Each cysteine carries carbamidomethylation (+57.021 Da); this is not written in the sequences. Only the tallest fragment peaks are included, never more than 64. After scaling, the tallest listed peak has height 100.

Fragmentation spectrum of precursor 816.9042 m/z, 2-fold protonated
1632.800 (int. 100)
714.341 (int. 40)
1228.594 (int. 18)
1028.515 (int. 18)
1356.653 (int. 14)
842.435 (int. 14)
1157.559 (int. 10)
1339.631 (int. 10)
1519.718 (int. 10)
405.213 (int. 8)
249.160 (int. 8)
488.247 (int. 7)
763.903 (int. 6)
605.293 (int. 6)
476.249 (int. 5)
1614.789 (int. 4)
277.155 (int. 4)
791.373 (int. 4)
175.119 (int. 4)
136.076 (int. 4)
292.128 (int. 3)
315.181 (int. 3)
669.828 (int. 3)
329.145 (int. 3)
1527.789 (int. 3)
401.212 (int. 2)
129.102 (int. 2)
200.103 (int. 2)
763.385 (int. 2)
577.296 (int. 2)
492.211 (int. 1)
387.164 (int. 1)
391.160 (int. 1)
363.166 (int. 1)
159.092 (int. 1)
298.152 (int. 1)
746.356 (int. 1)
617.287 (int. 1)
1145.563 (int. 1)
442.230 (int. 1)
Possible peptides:
#1 LYQAEWKPESPER (0.99)
Monoisotopic mass: 1631.7944 Da
Residues whose order the peaks leave open: P11-E12
What each peak is:
mz,ion
1632.80,prec
714.34,y6
1228.59,y10
1028.52,y8
1356.65,y11
842.44,y7
1157.56,y9
1339.63,y11-NH3
1519.72,y12
405.21,b3
249.16,a2
488.25,y4
605.29,b5
476.25,b4
277.16,b2
791.37,b6
175.12,y1
136.08,immonium Y
292.13,int. YQ
315.18,int. WK
669.83,y11-H2O(2+)
329.15,int. QAE
401.21,y3
200.10,int. QA
577.30,a5
492.21,int. YQAE
387.16,int. AEW
363.17,int. YQA
159.09,immonium W
617.29,y5
1145.56,b9
442.23,int. KPES

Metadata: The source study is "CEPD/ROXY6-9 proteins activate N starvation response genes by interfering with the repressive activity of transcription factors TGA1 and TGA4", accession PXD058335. The material is from Arabidopsis thaliana. Roots labeled with 150 µM biotin for 1 h; streptavidin bead enrichment of biotinylated proteins, SDS-PAGE in-gel trypsin digest, C18 StageTip cleanup; nanoLC-MS/MS on Q Exactive HF, DDA top10 HCD. Sample details: strain: Col-0; material: root; treatment: biotin 150 µM, 1 h; extract: streptavidin pull-down of biotinylated proteins. The digestion used trypsin. MS instrument: Q Exactive HF. Note that fragments of known charge are reported as if singly charged.